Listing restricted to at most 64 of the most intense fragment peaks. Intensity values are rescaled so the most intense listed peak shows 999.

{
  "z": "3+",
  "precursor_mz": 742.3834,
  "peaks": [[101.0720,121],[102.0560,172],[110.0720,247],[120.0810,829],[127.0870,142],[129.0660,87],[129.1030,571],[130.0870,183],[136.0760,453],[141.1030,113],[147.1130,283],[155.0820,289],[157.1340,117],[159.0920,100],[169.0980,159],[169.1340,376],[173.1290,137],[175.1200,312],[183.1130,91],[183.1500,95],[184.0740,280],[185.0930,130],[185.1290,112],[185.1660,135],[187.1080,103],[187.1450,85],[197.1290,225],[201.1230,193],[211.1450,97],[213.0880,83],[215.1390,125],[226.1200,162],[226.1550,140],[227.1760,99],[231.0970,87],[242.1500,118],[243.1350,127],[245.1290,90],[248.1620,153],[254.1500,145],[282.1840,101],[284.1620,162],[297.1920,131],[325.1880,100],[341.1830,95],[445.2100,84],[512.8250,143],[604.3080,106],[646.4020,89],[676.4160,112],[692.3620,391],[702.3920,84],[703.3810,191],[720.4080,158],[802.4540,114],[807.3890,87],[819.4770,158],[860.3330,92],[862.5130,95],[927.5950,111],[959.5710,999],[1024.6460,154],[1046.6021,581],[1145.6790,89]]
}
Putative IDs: {"QLLHEVVIEEDLDPFEATK": "high"}
PTMs: none
Monoisotopic mass: 2224.1263 Da
Precursor error: +0.9 ppm
Share of listed intensity explained: 34%
Bond coverage: 7 of 18
Residues the ladder does not order: Q1-L2, L3-V6, I8-L12, P14-A17
Annotation: [(147.1130, "y1"), (248.1620, "y2"), (692.3620, "y6"), (807.3890, "y7"), (242.1500, "b2"), (720.4080, "b6"), (819.4770, "b7"), (129.1030, "y1-H2O"), (130.0870, "y1-NH3"), (604.3080, "b5-NH3"), (702.3920, "b6-H2O"), (703.3810, "b6-NH3"), (802.4540, "b7-NH3"), (101.0720, "a1"), (445.2100, "internal PFEA"), (102.0560, "imm. E"), (110.0720, "imm. H"), (120.0810, "imm. F")]

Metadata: The sample was taken from Neurospora crassa. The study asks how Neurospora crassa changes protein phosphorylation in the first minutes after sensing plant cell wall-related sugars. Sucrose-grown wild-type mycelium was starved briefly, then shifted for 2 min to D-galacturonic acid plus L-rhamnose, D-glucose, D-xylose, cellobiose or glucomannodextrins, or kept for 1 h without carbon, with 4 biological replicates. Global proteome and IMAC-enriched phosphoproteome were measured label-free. Sample details: strain: FGSC 2489; genotype: wild type; medium: Vogel's salts, pre-grown on 2% sucrose; treatment: cellobiose; dose: 0.5%; time: 2 minute. Enzyme used for proteolysis: trypsin. Instrument of acquisition: Q Exactive.